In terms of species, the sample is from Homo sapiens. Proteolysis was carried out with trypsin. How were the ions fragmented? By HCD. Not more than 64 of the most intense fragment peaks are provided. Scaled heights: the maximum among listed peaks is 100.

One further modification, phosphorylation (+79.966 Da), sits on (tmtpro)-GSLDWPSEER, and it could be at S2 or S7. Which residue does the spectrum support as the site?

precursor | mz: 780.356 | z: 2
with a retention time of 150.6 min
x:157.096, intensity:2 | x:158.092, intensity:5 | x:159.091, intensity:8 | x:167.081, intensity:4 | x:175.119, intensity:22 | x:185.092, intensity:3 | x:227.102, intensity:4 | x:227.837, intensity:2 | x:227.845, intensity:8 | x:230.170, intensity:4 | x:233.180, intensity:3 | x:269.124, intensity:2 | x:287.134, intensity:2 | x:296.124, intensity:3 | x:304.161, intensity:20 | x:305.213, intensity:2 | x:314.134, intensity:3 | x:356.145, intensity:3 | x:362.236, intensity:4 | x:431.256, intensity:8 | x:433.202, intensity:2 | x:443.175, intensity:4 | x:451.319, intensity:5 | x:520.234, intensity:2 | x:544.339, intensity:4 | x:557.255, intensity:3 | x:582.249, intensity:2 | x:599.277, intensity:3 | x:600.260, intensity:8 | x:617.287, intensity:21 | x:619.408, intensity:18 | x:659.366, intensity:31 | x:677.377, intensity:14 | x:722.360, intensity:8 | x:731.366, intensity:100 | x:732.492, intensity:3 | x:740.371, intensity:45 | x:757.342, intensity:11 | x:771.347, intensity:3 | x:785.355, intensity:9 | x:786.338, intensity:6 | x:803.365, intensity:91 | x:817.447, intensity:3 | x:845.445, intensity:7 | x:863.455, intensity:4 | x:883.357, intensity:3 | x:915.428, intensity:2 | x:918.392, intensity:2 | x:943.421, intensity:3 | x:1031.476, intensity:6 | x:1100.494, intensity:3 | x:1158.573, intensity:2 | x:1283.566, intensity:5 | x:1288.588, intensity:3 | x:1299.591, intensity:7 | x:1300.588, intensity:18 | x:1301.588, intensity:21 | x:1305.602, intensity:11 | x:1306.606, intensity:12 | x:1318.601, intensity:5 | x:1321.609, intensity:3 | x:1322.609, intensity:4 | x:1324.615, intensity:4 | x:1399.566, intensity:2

Site = S2; peptide = (tmtpro)-GS(ph)LDWPSEER. Judged by y5 at 617.287, b4 at 757.342 and y6 at 803.365, the fit is to S2 and not to S7.

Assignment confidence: 0.99
Marked peaks: 175.119 -> y1; 304.161 -> y2; 433.202 -> y3; 520.234 -> y4; 617.287 -> y5; 803.365 -> y6; 918.392 -> y7; 1031.476 -> y8; 362.236 -> b1; 757.342 -> b4; 943.421 -> b5; 158.092 -> y1-NH3; 287.134 -> y2-NH3; 599.277 -> y5-H2O; 600.260 -> y5-NH3; 785.355 -> y6-H2O; 786.338 -> y6-NH3; 1100.494 -> y9-H3PO4; 431.256 -> b2-H3PO4; 544.339 -> b3-H3PO4; 659.366 -> b4-H3PO4; 845.445 -> b5-H3PO4; 1158.573 -> b8-H3PO4; 915.428 -> a5; 731.366 -> parent-H3PO4²⁺; 771.347 -> parent-H2O²⁺; 157.096 -> int(PS-CO); 167.081 -> int(PS-H2O); 185.092 -> int(PS); 296.124 -> int(PSE-H2O); 314.134 -> int(PSE); 443.175 -> int(PSEE); 159.091 -> Imm-W; 305.213 -> tag ion